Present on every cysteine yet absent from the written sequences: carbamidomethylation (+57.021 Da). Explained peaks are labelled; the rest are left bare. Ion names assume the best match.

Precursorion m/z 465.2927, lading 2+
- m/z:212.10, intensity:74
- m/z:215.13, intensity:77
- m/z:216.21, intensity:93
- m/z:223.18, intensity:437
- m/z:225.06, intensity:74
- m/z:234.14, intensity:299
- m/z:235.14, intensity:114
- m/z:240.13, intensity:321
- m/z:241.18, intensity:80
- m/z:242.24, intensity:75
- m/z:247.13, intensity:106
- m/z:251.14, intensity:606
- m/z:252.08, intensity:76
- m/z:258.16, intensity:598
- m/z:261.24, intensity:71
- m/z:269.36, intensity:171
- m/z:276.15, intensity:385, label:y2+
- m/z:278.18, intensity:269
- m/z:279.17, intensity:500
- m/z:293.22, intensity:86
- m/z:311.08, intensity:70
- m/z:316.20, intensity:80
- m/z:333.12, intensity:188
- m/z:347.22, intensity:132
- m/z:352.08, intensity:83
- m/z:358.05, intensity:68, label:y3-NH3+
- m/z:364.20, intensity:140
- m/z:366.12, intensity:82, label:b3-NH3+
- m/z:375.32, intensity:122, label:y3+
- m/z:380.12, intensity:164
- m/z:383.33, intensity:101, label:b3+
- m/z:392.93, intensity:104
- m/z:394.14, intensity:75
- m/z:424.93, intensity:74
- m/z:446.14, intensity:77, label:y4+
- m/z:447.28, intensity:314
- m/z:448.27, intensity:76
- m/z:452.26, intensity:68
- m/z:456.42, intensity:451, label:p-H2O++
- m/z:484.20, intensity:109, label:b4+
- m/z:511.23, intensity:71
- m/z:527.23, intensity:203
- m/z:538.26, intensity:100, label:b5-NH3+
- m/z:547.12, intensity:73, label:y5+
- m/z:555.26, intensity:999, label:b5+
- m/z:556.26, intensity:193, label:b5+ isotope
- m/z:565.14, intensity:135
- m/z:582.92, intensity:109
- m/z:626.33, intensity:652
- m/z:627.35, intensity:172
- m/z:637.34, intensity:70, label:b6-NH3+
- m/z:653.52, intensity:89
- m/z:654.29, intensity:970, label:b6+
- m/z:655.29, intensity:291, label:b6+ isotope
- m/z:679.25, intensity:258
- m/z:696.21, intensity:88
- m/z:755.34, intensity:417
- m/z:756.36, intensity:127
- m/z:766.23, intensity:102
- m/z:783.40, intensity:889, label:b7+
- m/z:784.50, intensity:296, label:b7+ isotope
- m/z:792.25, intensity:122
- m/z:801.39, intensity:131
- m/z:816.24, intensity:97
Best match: RIITAVEK, firm, 99%
PTMs: none
Theoretical neutral mass: 928.5706 Da
Matched intensity: 38%
Measured neutral mass: 928.571 Da
Order not shown by the fragments: R1-I3

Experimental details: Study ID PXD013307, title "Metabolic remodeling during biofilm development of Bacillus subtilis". Source species: Bacillus subtilis subsp. subtilis NCIB 3610 = ATCC 6051 = DSM 10. Conditions of this sample: strain: NCIB 3610; material: pellicle biofilm cells; time: 32 h. Protease: trypsin. MS2 fragmentation method: HCD. Low-resolution MS/MS; allow 0.5 m/z on fragment masses.